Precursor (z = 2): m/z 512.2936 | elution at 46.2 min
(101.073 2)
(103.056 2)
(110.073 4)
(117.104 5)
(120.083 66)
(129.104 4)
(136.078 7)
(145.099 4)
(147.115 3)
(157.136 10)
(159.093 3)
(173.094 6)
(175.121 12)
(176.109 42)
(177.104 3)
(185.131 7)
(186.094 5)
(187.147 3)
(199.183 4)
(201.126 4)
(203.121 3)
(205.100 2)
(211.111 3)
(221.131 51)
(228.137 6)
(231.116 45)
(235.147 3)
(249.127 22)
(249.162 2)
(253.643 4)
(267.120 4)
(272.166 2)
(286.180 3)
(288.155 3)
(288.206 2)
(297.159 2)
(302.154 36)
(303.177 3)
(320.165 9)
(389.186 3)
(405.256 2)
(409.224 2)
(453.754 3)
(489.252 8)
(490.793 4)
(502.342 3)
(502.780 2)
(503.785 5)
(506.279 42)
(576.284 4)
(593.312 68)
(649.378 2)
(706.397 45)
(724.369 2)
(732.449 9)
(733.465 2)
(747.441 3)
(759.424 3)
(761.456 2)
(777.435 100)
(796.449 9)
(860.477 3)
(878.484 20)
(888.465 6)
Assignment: VQFM[+15.9949]TIIR
Reliability: 90%
Molecular formula: C46H78N12O12S
Theoretical neutral mass: 1022.5583 Da
Error: +14.0 ppm
Observed mass: 1022.573 Da
Residues whose order the peaks leave open: V1-Q2, T5-I6
Marked peaks:
(101.073 2) = imm. Q
(103.056 2) = unassigned
(110.073 4) = unassigned
(117.104 5) = unassigned
(120.083 66) = imm. F
(129.104 4) = unassigned
(136.078 7) = unassigned
(145.099 4) = unassigned
(147.115 3) = unassigned
(157.136 10) = unassigned
(159.093 3) = unassigned
(173.094 6) = unassigned
(175.121 12) = y1
(176.109 42) = unassigned
(177.104 3) = unassigned
(185.131 7) = unassigned
(186.094 5) = unassigned
(187.147 3) = unassigned
(199.183 4) = unassigned
(201.126 4) = unassigned
(203.121 3) = unassigned
(205.100 2) = unassigned
(211.111 3) = b2-NH3
(221.131 51) = unassigned
(228.137 6) = b2
(231.116 45) = unassigned
(235.147 3) = unassigned
(249.127 22) = unassigned
(249.162 2) = unassigned
(253.643 4) = unassigned
(267.120 4) = unassigned
(272.166 2) = unassigned
(286.180 3) = unassigned
(288.155 3) = unassigned
(288.206 2) = y2
(297.159 2) = unassigned
(302.154 36) = unassigned
(303.177 3) = unassigned
(320.165 9) = unassigned
(389.186 3) = unassigned
(405.256 2) = unassigned
(409.224 2) = unassigned
(453.754 3) = y7-H2O++
(489.252 8) = unassigned
(490.793 4) = unassigned
(502.342 3) = y4
(502.780 2) = unassigned
(503.785 5) = precursor-NH3++
(506.279 42) = unassigned
(576.284 4) = unassigned
(593.312 68) = unassigned
(649.378 2) = y5
(706.397 45) = unassigned
(724.369 2) = unassigned
(732.449 9) = y6-CH4SO
(733.465 2) = unassigned
(747.441 3) = unassigned
(759.424 3) = unassigned
(761.456 2) = unassigned
(777.435 100) = unassigned
(796.449 9) = y6
(860.477 3) = unassigned
(878.484 20) = unassigned
(888.465 6) = unassigned
Likely also present: FTALSPSFR, charge 2, m/z 513.28; its peaks: b2 249.13, b3 320.17, y3 409.22, y4 506.28, y5 593.31, y6 706.40, y7 777.44, y8 878.48

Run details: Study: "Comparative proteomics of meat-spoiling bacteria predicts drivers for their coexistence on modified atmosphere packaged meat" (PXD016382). Sample conditions: material: bacterial cells; medium: meat simulation medium; time: exponential growth phase. Enzyme: trypsin. Instrument: Q Exactive HF-X (fragmentation by HCD).